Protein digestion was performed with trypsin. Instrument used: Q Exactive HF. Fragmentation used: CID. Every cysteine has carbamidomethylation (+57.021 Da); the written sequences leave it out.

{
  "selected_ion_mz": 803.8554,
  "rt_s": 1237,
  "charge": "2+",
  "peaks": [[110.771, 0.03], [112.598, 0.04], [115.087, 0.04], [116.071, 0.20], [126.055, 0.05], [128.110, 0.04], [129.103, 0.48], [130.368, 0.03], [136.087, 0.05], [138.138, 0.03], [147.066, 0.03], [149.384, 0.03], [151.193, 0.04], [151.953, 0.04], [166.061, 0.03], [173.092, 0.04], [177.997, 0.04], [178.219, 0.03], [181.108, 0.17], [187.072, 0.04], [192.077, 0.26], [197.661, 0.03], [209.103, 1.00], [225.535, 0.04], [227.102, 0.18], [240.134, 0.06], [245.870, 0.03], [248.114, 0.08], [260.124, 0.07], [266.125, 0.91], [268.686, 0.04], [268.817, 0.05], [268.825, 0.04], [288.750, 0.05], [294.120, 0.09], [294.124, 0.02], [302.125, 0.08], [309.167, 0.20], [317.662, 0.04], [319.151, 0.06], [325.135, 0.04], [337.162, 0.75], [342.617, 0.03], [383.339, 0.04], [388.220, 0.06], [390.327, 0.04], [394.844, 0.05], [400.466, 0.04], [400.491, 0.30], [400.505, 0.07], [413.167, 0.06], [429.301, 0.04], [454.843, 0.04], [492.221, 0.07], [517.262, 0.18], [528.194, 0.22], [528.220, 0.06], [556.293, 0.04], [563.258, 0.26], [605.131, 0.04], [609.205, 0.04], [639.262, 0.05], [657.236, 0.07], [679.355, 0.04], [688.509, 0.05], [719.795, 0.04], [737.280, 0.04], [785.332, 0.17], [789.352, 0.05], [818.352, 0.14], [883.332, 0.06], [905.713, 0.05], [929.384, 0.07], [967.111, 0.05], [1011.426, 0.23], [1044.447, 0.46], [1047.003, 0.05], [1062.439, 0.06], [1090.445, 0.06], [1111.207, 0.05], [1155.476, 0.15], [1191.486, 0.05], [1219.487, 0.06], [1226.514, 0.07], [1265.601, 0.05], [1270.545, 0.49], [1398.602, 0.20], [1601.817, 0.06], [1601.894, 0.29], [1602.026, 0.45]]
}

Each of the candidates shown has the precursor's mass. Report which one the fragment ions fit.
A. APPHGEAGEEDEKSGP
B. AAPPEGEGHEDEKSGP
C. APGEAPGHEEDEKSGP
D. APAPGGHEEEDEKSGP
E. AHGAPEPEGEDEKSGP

Candidate E: AHGAPEPEGEDEKSGP. A count of matched b and y ions gives 8 for A, 8 for B, 8 for C, 9 for D and 16 for E.

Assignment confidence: 99%
Peaks accounted for: 116.071 is y1, 173.092 is y2, 181.108 is a2, 187.072 is EG internal, 209.103 is b2, 227.102 is PE internal, 248.114 is b3-18, 260.124 is y3, 266.125 is b3, 309.167 is a4, 319.151 is b4-18, 337.162 is b4, 388.220 is y4, 413.167 is EPEG internal, 517.262 is y5, 528.194 is PEGED internal, 563.258 is b6, 639.262 is PEPEGE internal, 657.236 is PEGEDE internal, 789.352 is b8, 818.352 is y8, 929.384 is y9-18, 1044.447 is y10, 1090.445 is b11, 1155.476 is y11-18, 1191.486 is a12, 1219.487 is b12, 1270.545 is y12, 1398.602 is y14